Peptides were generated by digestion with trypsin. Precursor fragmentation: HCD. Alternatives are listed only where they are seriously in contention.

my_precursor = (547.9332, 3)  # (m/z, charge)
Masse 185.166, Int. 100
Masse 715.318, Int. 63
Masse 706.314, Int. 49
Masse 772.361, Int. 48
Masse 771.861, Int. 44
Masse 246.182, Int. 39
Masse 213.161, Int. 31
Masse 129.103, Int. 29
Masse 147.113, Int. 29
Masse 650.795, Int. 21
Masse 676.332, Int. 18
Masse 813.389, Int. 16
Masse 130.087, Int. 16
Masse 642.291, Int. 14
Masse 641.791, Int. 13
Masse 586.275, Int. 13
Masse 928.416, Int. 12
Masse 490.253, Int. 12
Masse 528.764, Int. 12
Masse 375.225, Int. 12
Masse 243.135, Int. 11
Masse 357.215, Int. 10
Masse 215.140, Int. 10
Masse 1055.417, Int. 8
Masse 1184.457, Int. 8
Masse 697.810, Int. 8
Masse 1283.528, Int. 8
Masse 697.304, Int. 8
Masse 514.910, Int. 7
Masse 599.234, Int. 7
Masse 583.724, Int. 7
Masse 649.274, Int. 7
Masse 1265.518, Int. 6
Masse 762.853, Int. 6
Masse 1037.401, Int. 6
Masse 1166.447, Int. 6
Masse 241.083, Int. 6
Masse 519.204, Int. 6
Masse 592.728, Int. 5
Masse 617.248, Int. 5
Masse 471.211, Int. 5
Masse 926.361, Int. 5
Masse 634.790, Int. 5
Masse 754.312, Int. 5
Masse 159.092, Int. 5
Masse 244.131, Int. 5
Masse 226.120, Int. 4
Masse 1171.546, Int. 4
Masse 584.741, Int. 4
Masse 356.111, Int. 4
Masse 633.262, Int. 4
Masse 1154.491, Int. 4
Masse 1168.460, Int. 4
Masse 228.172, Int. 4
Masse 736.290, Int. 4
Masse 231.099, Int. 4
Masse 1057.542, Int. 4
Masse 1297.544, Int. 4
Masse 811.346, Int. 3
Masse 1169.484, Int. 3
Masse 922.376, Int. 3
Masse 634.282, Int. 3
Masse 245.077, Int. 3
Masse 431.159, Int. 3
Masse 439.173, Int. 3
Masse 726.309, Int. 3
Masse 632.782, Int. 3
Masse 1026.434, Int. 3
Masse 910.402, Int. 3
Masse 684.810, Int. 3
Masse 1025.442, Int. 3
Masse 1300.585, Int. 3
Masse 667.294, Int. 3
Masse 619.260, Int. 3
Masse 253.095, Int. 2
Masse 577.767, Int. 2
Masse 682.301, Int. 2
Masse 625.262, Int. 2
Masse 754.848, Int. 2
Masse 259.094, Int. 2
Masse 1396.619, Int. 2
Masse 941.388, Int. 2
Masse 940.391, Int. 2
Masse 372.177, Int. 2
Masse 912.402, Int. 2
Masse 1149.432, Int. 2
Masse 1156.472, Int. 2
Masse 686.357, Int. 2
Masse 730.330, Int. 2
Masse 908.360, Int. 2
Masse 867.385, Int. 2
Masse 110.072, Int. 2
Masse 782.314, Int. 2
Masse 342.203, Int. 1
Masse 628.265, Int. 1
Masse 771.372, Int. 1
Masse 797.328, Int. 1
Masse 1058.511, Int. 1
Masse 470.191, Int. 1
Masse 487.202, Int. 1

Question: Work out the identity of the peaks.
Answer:
110.072  Imm-H
129.103  y1-H2O
130.087  y1-NH3
147.113  y1
159.092  Imm-W
185.166  a2
213.161  b2
215.140  int LQ[Deamidated]-CO
228.172  y2-H2O
231.099  int Q[Deamidated]E-CO
241.083  int Q[Deamidated]E-H2O
243.135  int LQ[Deamidated]
244.131  int DK
245.077  int ED
246.182  y2
253.095  int DH
259.094  int Q[Deamidated]E
342.203  b3
357.215  y3-H2O
372.177  int LQ[Deamidated]E
375.225  y3
431.159  int WDE
439.173  int DHW
490.253  y4
514.910  y12+++
528.764  y8++
577.767  y9-NH3++
586.275  b5
634.282  b10++
641.791  y10-H2O++
642.291  y10-H2O++ 13C
650.795  y10++
676.332  y5
706.314  y11-H2O++
715.318  y11++
762.853  y12-H2O++
771.861  y12++
772.361  y12++ 13C
813.389  y6
910.402  y7-H2O
928.416  y7
1171.546  y9
1300.585  y10
1396.619  b11

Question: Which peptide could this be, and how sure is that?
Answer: VLQ[Deamidated]EDKDHWDEVK, probability 99%